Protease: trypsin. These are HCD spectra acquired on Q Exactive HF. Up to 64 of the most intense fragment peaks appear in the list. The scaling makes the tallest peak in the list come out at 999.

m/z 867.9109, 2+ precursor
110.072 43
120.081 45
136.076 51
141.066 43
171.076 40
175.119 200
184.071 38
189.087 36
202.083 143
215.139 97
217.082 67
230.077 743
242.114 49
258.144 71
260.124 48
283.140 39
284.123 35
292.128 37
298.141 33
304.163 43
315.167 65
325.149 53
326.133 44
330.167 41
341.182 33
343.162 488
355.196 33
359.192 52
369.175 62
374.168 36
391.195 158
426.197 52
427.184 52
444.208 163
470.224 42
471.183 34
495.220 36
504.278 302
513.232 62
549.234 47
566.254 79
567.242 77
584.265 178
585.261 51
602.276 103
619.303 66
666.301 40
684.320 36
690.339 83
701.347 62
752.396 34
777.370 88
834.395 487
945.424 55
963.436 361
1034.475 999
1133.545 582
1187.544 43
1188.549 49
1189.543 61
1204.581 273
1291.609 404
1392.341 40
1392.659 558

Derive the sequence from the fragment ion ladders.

The precursor m/z of 867.9109 at charge 2+ translates to a neutral mass of 1733.807 Da.

The y ions, taken from the C-terminus, build up from water plus a proton (19.018):
y1 175.119: +156.101 = R
y2 304.163: +129.044 = E
y3 391.195: +87.032 = S
y4 504.278: +113.083 = L/I
y5 619.303: +115.025 = D
y6 690.339: +71.036 = A
y7 777.370: +87.031 = S
y8 834.395: +57.025 = G
y9 963.436: +129.041 = E
y10 1034.475: +71.039 = A
y11 1133.545: +99.070 = V
y12 1204.581: +71.036 = A
y13 1291.609: +87.028 = S
y14 1392.659: +101.050 = T
From the final y ion to the whole peptide (MH+): 342.16 = residues not identified by this step

b ions read from the N-terminal end; the starting point is a proton (1.007):
b2 230.077: +229.070 = a gap consistent with D + N
b3 343.162: +113.085 = L/I
b4 444.208: +101.046 = T
b6 602.276: +158.068 = a gap consistent with A + S, or G + T
b7 701.347: +99.071 = V

These steps get as far as <gap 229.070>LTSAVAEGSADLSER, leaving the gaps open. Any L could be I.

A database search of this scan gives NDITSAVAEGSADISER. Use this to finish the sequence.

229.070: ND, 229.070 by calculation
Calculated mass 1733.807 Da; observed 1733.807 Da.

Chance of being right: 99%
Interpreted peaks:
175.119 → y1
304.163 → y2
391.195 → y3
504.278 → y4
619.303 → y5
690.339 → y6
777.370 → y7
834.395 → y8
963.436 → y9
1034.475 → y10
1133.545 → y11
1204.581 → y12
1291.609 → y13
1392.659 → y14
230.077 → b2
343.162 → b3
444.208 → b4
602.276 → b6
701.347 → b7
374.168 → y3-NH3
945.424 → y9-H2O
1187.544 → y12-NH3
325.149 → b3-H2O
326.133 → b3-NH3
426.197 → b4-H2O
427.184 → b4-NH3
513.232 → b5-H2O
584.265 → b6-H2O
684.320 → b7-NH3
202.083 → a2
315.167 → a3
171.076 → int. TS-H2O
189.087 → int. TS
215.139 → int. IT
217.082 → int. SE
242.114 → int. TSA-H2O
258.144 → int. SAV
260.124 → int. TSA
330.167 → int. DIT
359.192 → int. TSAV
1188.549 → y12-NH3 13C
1189.543 → y12-NH3 13C2